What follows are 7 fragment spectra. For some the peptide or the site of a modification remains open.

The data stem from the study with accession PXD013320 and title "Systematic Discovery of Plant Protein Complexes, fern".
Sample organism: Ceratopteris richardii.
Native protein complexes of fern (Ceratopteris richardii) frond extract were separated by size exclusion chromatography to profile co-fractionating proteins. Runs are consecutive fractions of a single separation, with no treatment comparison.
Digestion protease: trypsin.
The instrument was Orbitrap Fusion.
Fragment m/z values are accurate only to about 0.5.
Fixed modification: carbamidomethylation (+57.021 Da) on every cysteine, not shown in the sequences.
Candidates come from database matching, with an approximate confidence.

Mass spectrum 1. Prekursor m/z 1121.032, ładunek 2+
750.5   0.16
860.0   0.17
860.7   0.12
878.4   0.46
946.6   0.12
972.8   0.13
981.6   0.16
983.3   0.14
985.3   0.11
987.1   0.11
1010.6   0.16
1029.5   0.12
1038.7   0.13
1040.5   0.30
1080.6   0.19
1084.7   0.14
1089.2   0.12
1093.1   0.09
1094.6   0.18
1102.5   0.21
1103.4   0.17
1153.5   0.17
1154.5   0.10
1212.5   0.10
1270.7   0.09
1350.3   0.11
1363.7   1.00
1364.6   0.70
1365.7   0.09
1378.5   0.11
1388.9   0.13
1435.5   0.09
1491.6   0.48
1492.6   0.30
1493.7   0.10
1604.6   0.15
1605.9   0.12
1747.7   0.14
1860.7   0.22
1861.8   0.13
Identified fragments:
ion	m/z
y9	1040.5
y10 +I	1153.5
y12 +PI	1363.7
y14 +GA	1491.6
y15 +L	1604.6
y18^2 +ASE	946.6
b7	750.5
b9 +GA	878.4
b16	1747.7
b17 +L	1860.7
b18^2 +T	981.6
b20^2 +GG	1038.7
y10 M+1	1154.5
y12 M+1	1364.6
y14 M+1	1492.6
b17 M+1	1861.8
Peptide matches:
1) ADYASELGAPIIMHDYLTGGF	0.99

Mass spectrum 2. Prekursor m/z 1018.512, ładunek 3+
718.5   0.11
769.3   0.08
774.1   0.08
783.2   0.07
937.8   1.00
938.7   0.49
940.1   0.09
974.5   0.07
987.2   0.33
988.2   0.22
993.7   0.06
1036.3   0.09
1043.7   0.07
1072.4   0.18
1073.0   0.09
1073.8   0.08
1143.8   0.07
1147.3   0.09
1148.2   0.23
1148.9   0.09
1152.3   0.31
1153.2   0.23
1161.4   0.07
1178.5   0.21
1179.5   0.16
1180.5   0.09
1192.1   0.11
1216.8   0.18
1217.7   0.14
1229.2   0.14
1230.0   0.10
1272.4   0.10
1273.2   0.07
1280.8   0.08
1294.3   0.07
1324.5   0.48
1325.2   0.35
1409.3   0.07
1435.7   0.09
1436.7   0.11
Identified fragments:
ion	m/z
y7	769.3
y13	1435.7
y13^2	718.5
y14^2 +E	783.2
y17^2 +PIV	937.8
y18^2 +V	987.2
y19^2 +L	1043.7
y20^2 +G	1072.4
y21^2 +C	1152.3
y22^2 +E	1216.8
y23^2 +Q	1280.8
y24^2 +S	1324.5
y26^2 +GI	1409.3
y26^3	940.1
b11	1178.5
y14-H2O^2	774.1
b11 M+1	1179.5
Peptide matches:
1) YAGISQECGLVPIVEPEVLLDGDHGIDR via the M+2 peak	0.90

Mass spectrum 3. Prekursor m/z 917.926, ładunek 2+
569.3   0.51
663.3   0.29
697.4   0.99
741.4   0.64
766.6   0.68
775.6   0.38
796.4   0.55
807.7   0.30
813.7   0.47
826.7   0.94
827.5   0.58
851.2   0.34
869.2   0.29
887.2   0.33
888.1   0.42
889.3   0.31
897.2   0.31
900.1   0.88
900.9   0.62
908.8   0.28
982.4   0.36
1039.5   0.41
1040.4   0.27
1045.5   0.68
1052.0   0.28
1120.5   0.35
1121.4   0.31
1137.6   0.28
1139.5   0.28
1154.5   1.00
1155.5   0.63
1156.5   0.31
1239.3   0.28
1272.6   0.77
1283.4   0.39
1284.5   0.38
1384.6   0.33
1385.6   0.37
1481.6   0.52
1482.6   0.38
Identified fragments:
ion	m/z
y5	569.3
y6 +Q	697.4
y8 +WV	982.4
y9 +G	1039.5
y10 +N(deam)	1154.5
y11 +E	1283.4
y12 +T	1384.6
y13^2 +F	766.6
y10-NH3	1137.6
b6-H2O	663.3
b10-H2O	1120.5
y7 or b7	796.4
p-H2O^2	908.8
y9 M+1	1040.4
b10-H2O M+1	1121.4
y10 M+1	1155.5
y11 M+1	1284.5
Peptide matches:
1) GFVFTEN(deam)GWVQSYGSR	0.80

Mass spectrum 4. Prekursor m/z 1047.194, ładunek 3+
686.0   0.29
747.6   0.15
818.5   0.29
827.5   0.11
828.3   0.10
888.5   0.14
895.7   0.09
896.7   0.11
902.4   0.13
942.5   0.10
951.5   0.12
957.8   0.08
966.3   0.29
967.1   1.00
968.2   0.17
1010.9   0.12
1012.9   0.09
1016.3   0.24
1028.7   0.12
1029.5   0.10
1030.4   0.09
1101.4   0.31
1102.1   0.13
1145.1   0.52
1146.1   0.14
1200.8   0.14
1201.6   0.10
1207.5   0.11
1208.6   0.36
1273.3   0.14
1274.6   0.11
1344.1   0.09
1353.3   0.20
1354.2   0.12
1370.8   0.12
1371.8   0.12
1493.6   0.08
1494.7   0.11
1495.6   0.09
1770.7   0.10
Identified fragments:
ion	m/z
y7	827.5
y8 +D	942.5
y13	1493.6
y13^2	747.6
y17^2	966.3
y18^2 +V	1016.3
y20^2 +GL	1101.4
y22^2 +QS	1208.6
y24^3 +CQ	902.4
b11	1207.5
Peptide matches:
1) YASICQQSGLVPIVEPEILVDGEHDIEK via the M+1 peak	0.90

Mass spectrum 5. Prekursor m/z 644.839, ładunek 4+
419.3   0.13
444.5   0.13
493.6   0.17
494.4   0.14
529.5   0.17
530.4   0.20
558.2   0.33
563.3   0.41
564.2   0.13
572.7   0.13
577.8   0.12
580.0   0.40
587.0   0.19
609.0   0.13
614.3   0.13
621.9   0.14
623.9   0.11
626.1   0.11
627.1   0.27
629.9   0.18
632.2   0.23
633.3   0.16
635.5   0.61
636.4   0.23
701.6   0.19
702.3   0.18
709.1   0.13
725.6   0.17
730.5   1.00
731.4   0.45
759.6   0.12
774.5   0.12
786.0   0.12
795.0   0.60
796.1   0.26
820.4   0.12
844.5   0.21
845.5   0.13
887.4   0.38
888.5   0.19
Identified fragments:
ion	m/z
y10^2	529.5
y11^2 +T	580.0
y14^2 +GLM	730.5
y15^2 +E	795.0
y16^2 +V	844.5
y16^3	563.3
b7	774.5
b8 +I	887.4
b13^2	709.1
b14^2 +T	759.6
b8 M+1	888.5
Peptide matches:
1) VVNQEFGIVEGLMTTVHATTATQK via the M+2 peak	0.90

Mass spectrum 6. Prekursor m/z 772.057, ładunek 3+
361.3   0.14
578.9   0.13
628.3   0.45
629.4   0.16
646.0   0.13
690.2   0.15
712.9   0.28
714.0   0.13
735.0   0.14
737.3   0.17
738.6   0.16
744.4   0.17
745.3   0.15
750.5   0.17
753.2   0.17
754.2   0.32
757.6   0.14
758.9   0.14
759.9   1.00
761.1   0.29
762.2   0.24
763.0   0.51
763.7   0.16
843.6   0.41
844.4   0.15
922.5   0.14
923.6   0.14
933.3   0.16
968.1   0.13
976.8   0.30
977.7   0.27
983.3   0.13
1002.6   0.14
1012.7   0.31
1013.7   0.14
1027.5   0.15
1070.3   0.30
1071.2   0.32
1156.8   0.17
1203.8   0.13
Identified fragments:
ion	m/z
y3 +ADR	361.3
y6 +PGI	628.3
y8 +M(ox)F	922.5
y14^2	712.9
b9	1002.6
b12 +SGG	1203.8
b13^2 +S	646.0
b16^2 +TM(ox)F	843.6
b19^2 +PGI	976.8
b20^2 +A	1012.7
b21^2 +D	1070.3
b19-H2O^2	968.1
y6 M+1	629.4
Peptide matches:
1) KDLYGNVVLSGGSTM(ox)FPGIADR via the M+1 peak	0.90

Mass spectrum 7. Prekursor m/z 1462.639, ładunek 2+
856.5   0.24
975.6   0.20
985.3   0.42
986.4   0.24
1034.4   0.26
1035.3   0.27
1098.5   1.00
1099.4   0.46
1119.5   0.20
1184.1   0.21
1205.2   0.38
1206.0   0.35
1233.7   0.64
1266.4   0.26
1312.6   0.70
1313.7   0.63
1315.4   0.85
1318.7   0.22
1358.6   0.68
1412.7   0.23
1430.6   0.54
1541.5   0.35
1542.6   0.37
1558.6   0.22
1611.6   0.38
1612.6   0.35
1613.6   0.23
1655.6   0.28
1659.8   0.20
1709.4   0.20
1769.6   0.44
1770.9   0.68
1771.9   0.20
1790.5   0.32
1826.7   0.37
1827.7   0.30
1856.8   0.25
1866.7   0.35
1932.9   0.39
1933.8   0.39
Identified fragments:
ion	m/z
y7	856.5
y8 +E	985.3
y9 +L	1098.5
y11 +TI	1312.6
y15	1769.6
y16 +Y	1932.9
y20^2	1205.2
y21^2 +G	1233.7
b13	1611.6
y8 M+1	986.4
y9 M+1	1099.4
y11 M+1	1313.7
b13 M+1	1612.6
y16 M+1	1933.8
Peptide matches:
1) FFYGPDTYYDNEVTILEM(ox)DGQFDK via the M+1 peak	0.85
2) FFYGPDTYYDN(deam)EVTILEM(ox)DGQFDK	0.05